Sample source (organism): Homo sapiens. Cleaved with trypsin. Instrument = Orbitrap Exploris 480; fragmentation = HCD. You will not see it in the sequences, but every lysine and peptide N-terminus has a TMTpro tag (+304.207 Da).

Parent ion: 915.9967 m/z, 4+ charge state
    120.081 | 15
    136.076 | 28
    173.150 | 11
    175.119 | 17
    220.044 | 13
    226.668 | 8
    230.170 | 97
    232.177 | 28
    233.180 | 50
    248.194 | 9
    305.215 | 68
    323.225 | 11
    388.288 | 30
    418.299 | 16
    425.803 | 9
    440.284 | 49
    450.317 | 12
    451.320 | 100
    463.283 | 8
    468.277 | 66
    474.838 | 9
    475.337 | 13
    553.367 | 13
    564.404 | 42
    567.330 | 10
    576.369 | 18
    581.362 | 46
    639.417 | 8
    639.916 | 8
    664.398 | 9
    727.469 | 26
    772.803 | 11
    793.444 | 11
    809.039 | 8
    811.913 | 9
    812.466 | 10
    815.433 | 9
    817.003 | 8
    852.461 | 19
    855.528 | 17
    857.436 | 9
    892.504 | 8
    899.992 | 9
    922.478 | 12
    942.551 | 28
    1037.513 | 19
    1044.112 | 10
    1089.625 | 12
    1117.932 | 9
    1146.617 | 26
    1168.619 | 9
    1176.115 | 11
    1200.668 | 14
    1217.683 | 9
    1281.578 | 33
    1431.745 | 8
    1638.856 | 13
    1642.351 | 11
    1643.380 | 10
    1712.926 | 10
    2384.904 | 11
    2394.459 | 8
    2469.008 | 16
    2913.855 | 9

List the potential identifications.
YLM[Oxidation]EEDEDAYKKQFSQYIK - 99%

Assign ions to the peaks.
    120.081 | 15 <imm F>
    136.076 | 28 <imm Y>
    173.150 | 11 <?>
    175.119 | 17 <?>
    220.044 | 13 <?>
    226.668 | 8 <?>
    230.170 | 97 <?>
    232.177 | 28 <?>
    233.180 | 50 <?>
    248.194 | 9 <?>
    305.215 | 68 <intact tag>
    323.225 | 11 <?>
    388.288 | 30 <?>
    418.299 | 16 <?>
    425.803 | 9 <?>
    440.284 | 49 <a1>
    450.317 | 12 <?>
    451.320 | 100 <y1>
    463.283 | 8 <?>
    468.277 | 66 <b1>
    474.838 | 9 <?>
    475.337 | 13 <?>
    553.367 | 13 <a2>
    564.404 | 42 <y2>
    567.330 | 10 <?>
    576.369 | 18 <?>
    581.362 | 46 <b2>
    639.417 | 8 <?>
    639.916 | 8 <?>
    664.398 | 9 <b3-CH4SO>
    727.469 | 26 <y3>
    772.803 | 11 <y11^3>
    793.444 | 11 <b4-CH4SO>
    809.039 | 8 <?>
    811.913 | 9 <?>
    812.466 | 10 <?>
    815.433 | 9 <b12^3>
    817.003 | 8 <?>
    852.461 | 19 <?>
    855.528 | 17 <y4>
    857.436 | 9 <b4>
    892.504 | 8 <y14^3>
    899.992 | 9 <prec-CH4SO^4>
    922.478 | 12 <b5-CH4SO>
    942.551 | 28 <y5>
    1037.513 | 19 <b6-CH4SO>
    1044.112 | 10 <?>
    1089.625 | 12 <y6>
    1117.932 | 9 <?>
    1146.617 | 26 <?>
    1168.619 | 9 <?>
    1176.115 | 11 <?>
    1200.668 | 14 <y7-NH3>
    1217.683 | 9 <y7>
    1281.578 | 33 <b8-CH4SO>
    1431.745 | 8 <?>
    1638.856 | 13 <?>
    1642.351 | 11 <?>
    1643.380 | 10 <?>
    1712.926 | 10 <?>
    2384.904 | 11 <?>
    2394.459 | 8 <?>
    2469.008 | 16 <?>
    2913.855 | 9 <?>